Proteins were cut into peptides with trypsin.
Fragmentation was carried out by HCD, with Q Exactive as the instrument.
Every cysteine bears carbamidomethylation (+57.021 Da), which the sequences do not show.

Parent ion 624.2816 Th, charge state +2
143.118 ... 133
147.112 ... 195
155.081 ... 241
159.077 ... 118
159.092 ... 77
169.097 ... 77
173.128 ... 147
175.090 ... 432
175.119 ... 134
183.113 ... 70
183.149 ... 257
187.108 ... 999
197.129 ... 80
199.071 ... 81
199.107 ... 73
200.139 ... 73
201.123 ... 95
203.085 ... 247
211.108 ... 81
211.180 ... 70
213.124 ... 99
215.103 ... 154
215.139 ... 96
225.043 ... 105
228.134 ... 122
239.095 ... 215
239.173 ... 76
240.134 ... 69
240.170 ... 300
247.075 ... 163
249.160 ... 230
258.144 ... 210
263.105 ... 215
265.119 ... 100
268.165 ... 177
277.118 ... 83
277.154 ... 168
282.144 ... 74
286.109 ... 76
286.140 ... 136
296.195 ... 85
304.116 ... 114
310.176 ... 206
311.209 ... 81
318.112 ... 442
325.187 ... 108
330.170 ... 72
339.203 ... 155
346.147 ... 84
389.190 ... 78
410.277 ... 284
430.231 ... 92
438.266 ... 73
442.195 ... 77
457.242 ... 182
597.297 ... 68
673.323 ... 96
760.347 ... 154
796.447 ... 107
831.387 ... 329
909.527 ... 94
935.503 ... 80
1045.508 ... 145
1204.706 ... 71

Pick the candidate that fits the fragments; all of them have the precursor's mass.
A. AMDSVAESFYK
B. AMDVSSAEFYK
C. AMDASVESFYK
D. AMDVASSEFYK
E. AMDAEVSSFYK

AMDVASSEFYK, candidate D.

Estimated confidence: 0.99
Assigned peaks:
mz,ion
147.11,y1
310.18,y2
457.24,y3
673.32,y5
760.35,y6
831.39,y7
203.09,b2
318.11,b3
175.09,a2
240.13,internal VAS-H2O
258.14,internal VAS
286.14,internal DVA
304.12,internal SSE